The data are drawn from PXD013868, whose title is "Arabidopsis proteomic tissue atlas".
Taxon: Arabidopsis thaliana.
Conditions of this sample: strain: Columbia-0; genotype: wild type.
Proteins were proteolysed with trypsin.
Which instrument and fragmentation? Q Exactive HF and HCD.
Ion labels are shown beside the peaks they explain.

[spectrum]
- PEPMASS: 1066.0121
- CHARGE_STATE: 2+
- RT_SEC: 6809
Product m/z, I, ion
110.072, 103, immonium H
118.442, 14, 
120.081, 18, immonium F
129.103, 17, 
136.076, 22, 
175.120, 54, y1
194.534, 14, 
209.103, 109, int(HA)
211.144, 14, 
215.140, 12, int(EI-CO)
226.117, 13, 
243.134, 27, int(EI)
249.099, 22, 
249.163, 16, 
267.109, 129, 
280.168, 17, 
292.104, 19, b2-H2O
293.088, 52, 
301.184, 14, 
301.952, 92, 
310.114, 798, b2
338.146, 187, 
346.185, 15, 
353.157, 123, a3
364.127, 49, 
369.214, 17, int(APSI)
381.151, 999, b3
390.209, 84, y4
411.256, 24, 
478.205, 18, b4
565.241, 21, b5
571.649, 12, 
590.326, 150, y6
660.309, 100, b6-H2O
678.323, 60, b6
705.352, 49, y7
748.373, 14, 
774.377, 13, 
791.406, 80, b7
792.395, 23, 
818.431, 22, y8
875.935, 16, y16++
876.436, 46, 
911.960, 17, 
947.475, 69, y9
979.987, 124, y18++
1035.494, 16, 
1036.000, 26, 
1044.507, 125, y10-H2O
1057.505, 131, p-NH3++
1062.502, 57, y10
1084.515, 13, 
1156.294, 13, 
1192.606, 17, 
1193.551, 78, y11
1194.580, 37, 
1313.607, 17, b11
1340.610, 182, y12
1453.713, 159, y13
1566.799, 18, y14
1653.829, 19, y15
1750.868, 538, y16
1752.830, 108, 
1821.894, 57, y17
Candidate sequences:
1. (carb)-EHAPSIIFMDEIDSIGSAR, probability 90%
Elemental formula: C91H143N25O32S | Calculated mass: 2130.0052 Da | Precursor error: +2.1 ppm | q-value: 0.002 | Order not fixed by the main ion series: S14-I15, G16-A18